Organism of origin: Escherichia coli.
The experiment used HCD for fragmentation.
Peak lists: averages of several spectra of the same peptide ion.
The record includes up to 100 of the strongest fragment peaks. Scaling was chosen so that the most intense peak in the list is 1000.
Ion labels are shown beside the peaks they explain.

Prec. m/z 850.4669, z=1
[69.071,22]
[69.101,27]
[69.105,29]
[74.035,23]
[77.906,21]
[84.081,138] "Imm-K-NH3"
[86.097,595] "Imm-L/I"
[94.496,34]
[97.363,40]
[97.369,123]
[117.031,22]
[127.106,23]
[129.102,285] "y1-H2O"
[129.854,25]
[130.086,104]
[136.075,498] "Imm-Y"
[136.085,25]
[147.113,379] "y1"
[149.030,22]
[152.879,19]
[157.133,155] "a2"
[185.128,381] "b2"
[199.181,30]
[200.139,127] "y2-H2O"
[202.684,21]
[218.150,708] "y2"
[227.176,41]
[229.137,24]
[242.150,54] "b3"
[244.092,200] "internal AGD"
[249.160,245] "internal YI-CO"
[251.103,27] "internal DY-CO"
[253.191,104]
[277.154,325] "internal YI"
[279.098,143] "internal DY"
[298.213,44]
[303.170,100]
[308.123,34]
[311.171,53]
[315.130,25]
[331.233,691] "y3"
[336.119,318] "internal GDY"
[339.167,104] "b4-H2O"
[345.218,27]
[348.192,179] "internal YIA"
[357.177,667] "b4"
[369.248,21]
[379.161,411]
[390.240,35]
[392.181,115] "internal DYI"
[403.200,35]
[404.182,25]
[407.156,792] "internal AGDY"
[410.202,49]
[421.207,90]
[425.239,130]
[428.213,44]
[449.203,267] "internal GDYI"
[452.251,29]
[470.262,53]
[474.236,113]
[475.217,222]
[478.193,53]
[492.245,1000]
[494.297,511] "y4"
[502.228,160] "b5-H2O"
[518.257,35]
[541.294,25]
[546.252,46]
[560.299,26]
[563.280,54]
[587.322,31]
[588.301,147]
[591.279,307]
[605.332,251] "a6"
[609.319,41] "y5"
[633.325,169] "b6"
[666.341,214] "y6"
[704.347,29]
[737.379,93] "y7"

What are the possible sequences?
IAGDYIAK, 0.99